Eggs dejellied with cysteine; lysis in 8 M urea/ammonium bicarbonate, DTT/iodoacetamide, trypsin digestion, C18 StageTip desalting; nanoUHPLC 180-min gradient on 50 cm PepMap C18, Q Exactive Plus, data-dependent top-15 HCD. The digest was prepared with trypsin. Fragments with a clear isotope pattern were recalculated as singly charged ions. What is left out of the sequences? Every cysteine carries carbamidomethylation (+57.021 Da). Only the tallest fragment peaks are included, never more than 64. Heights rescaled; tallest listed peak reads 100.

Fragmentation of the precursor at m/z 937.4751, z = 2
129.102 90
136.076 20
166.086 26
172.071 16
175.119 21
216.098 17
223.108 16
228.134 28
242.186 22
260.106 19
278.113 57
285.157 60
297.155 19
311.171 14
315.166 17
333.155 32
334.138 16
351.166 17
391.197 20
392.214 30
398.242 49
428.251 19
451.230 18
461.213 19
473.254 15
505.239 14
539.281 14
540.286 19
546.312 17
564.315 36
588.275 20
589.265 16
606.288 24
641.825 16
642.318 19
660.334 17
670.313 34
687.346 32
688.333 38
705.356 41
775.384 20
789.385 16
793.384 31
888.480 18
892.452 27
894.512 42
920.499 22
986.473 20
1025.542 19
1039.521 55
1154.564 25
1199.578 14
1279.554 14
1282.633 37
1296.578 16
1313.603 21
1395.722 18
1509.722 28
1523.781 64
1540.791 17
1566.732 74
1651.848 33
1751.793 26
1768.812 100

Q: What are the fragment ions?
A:
- 166.086: y1+ +F
- 223.108: y2+ +G
- 351.166: y3+ +Q
- 986.473: y8+
- 242.186: b2+ +IK
- 428.251: b4+ +AD
- 888.480: b8+
- 1025.542: b9+ +H
- 1282.633: b11+ +EQ
- 641.825: b11++
- 1395.722: b12+ +L
- 1523.781: b13+ +Q
- 1651.848: b14+ +Q
- 333.155: y3-H2O+
- 334.138: y3-NH3+
- 461.213: y4-H2O+
- 606.288: y10-NH3++
- 315.166: internal KAD
- 451.230: internal AELH

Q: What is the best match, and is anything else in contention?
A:
* IKADFAELHEQLQQGF - 0.98